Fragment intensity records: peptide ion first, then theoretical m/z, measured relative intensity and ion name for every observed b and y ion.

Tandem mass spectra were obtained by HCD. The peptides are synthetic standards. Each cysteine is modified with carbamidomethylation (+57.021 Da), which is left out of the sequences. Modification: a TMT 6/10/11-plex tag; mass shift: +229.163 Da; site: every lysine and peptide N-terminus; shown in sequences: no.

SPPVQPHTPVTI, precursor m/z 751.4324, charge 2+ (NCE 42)
132.102 2 y1+
233.150 22 y2+
317.202 55 b1+
332.218 1 y3+
414.255 16 b2+
429.271 7 y4+
486.777 10 b7++
511.308 3 b3+
530.318 2 y5+
537.301 8 b8++
585.827 3 b9++
610.376 73 b4+
738.435 100 b5+
835.488 1 b6+
972.546 3 b7+

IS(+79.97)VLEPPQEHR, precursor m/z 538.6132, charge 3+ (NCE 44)
156.593 1 y2++
175.119 86 y1+
285.143 2 y4++
312.178 64 y2+
333.670 43 y5++
343.254 46 b1+
382.196 22 y6++
441.220 19 y3+
510.253 20 b2+
569.279 31 y4+
609.321 12 b3+
666.332 100 y5+
722.405 13 b4+
763.385 52 y6+
851.448 3 b5+
892.427 2 y7+

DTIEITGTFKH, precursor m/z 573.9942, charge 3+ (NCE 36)
156.077 24 y1+
257.171 6 y2++
330.705 5 y3++
345.197 6 b1+
381.229 3 y4++
409.740 3 y5++
446.245 18 b2+
460.264 6 y6++
513.335 20 y2+
559.329 30 b3+
688.371 100 b4+
761.451 7 y4+
782.953 27 b10++
801.456 26 b5+
818.472 20 y5+
902.503 7 b6+
919.520 18 y6+
959.525 5 b7+
1032.604 3 y7+
1060.572 3 b8+

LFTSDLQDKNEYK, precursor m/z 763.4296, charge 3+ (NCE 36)
343.254 46 b1+
376.276 35 y1+
490.323 22 b2+
539.339 20 y2+
570.345 100 y5++
591.370 14 b3+
627.858 8 y6++
668.382 9 y3+
678.402 4 b4+
691.888 6 y7++
748.430 63 y8++
753.932 14 b9++
782.425 16 y4+
793.429 54 b5+
805.943 8 y9++
810.953 10 b10++
849.459 12 y10++
875.475 20 b11++
899.983 23 y11++
906.513 8 b6+
957.006 10 b12++
973.517 45 y12++
1034.572 9 b7+
1139.682 6 y5+
1149.599 39 b8+
1254.709 3 y6+

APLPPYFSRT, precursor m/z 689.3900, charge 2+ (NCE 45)
120.066 2 y1+
276.167 6 y2+
301.207 88 b1+
363.199 6 y3+
385.695 2 y6++
398.260 31 b2+
434.222 2 y7++
510.267 6 y4+
511.344 100 b3+
608.397 2 b4+
673.330 4 y5+
770.383 13 y6+
867.436 19 y7+
980.520 2 y8+
1077.573 11 y9+

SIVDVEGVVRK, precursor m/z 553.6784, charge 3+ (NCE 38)
266.692 2 y2++
316.226 2 y3++
317.202 15 b1+
365.760 1 y4++
376.276 25 y1+
394.271 65 y5++
430.286 16 b2+
458.793 2 y6++
508.327 100 y7++
529.355 10 b3+
532.377 2 y2+
565.840 5 y8++
615.374 12 y9++
642.380 7 b10++
644.382 72 b4+
671.916 13 y10++
743.450 23 b5+
787.535 4 y5+
872.493 13 b6+
916.578 2 y6+
929.514 13 b7+
1015.646 2 y7+
1028.583 3 b8+
1127.651 1 b9+
1130.673 3 y8+
1229.741 1 y9+

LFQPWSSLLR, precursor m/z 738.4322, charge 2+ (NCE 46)
175.119 91 y1+
288.203 10 y2+
343.254 100 b1+
401.287 8 y3+
488.319 8 y4+
490.323 67 b2+
575.351 10 y5+
618.381 96 b3+
715.434 3 b4+
761.430 6 y6+
858.483 26 y7+
901.513 4 b5+
986.542 4 y8+
988.545 4 b6+
1075.577 3 b7+
1133.610 10 y9+